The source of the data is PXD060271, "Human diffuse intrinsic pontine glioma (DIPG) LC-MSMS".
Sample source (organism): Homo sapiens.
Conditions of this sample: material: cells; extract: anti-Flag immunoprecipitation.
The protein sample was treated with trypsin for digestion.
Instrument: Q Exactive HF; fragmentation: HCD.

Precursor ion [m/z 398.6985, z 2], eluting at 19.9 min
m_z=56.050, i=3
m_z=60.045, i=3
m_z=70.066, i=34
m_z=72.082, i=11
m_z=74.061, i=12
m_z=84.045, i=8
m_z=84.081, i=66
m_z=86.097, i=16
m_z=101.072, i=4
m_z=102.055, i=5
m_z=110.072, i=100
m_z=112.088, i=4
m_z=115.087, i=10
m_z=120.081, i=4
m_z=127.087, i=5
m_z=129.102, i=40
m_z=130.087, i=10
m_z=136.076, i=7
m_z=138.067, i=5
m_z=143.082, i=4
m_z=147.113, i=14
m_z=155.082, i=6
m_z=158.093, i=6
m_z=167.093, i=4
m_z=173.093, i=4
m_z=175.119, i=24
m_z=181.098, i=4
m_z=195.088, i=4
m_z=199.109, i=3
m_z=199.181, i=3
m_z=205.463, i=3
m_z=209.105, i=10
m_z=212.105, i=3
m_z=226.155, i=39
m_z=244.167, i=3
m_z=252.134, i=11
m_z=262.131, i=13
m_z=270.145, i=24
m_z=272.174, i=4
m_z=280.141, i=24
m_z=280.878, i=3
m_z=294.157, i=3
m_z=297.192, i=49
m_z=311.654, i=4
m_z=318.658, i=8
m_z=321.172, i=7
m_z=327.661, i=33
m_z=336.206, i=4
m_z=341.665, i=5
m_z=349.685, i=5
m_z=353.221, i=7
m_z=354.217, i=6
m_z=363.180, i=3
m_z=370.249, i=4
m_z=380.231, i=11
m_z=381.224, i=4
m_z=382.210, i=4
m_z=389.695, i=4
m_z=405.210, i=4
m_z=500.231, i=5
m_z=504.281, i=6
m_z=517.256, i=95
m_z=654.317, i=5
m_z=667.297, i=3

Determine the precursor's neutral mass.
In daltons, 795.382, from (m/z − 1.00728) × 2.

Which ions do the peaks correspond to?
immonium P = 70.066; immonium H = 110.072; immonium R-NH3 = 112.088; a2 = 115.087; b2 = 143.082; y1-NH3 = 158.093; y1 = 175.119; internal-AH = 209.105; internal-PN = 212.105; b3-H2O = 262.131; b3 = 280.141; y5++ = 327.661; y6++ = 363.180; precursor-H2O++ = 389.695; y4-NH3 = 500.231; y4 = 517.256; y5 = 654.317

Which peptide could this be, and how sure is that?
AAHPNMR
Probability correct: 90%

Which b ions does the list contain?
b2 and b3.